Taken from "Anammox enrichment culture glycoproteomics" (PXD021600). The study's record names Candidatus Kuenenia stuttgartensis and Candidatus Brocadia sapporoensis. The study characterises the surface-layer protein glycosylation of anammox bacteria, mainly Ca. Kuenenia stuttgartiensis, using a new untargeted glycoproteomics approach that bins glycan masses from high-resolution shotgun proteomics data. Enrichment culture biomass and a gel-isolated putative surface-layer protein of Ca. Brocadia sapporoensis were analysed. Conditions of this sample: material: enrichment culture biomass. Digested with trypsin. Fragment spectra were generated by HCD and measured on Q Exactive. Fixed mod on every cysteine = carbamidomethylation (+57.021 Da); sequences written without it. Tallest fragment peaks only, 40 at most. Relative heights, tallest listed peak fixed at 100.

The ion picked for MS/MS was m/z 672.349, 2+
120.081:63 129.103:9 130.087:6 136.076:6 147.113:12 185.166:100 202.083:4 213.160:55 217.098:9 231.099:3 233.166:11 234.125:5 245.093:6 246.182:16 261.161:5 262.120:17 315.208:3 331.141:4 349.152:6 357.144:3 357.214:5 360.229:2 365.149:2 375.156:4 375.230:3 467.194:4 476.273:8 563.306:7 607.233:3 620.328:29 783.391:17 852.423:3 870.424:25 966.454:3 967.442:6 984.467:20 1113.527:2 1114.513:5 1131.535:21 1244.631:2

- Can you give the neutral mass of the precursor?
  Subtract 1.00728 from the m/z and multiply the result by 2: 1342.683 Da.

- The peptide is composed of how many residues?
  12 amino acid residues.

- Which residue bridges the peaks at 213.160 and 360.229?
  A gap of 147.069 fits phenylalanine (F), residue mass 147.068.

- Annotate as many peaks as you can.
  185.17 = a2, 120.08 = imm(F), 213.16 = b2, 620.33 = y6, 870.42 = y8, 1131.54 = y10, 984.47 = y9, 262.12 = int(FN), 783.39 = y7, 246.18 = y2, 147.11 = y1, 233.17 = int(LF-CO), 129.10 = y1-H2O, 476.27 = y4, 563.31 = y5, 136.08 = imm(Y), 130.09 = y1-NH3, 967.44 = y9-NH3, 349.15 = int(FNS), 357.21 = y3-H2O, 1114.51 = y10-NH3, 234.13 = int(FN-CO), 261.16 = int(LF), 331.14 = int(FNS-H2O), 202.08 = int(NS), 231.10 = int(TE), 966.45 = y9-H2O, 1244.63 = y11, 365.15 = int(NSY), 1113.53 = y10-H2O, 360.23 = b3

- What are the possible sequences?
  #1 VLFNSYGSTEVK | 99%

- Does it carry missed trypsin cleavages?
  Count: 0.

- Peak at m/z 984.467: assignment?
  m/z 984.467, ion y9, the last 9 residues (NSYGSTEVK), charge 1+.

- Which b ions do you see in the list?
  b2 and b3.

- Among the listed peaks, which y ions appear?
  y1, y2, y4, y5, y6, y7, y8, y9, y10 and y11.